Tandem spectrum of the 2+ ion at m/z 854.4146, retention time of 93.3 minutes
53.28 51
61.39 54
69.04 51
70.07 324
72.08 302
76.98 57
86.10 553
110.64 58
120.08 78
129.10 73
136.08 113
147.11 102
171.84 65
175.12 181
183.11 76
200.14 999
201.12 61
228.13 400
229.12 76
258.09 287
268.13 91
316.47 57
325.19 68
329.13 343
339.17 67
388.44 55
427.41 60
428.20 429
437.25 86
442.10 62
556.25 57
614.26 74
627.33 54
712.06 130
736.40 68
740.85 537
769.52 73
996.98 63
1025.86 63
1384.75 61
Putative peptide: NIPC(cam)AVGEMGEIYVR
Reliability: 0.90
PTMs: carbamidomethylation on C4
Molecular formula: C73H118N20O23S2
Error: +1.5 ppm
Explained intensity: 75%
Bond coverage: 6 of 14
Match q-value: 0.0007
From protein: Alpha-aminoadipate reductase (CNAG_03588, J9VYK4)
Protein positions: 652-666
Protein's organism: Cryptococcus neoformans
Assignments:
a2: 200.14
L/I immonium: 86.10
y13++: 740.85
internal PC(cam)AV: 428.20
b2: 228.13
internal PC(cam)A: 329.13
P immonium: 70.07
V immonium: 72.08
internal PC(cam): 258.09
y1: 175.12
Y immonium: 136.08
y3: 437.25
internal PC(cam)AVGE: 614.26
y6: 736.40
b3: 325.19
b5: 556.25

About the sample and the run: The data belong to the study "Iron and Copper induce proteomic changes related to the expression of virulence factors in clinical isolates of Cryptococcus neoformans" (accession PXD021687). Organism of origin: Cryptococcus neoformans VNI. Digestion protease: trypsin. Acquisition instrument: Q Exactive HF.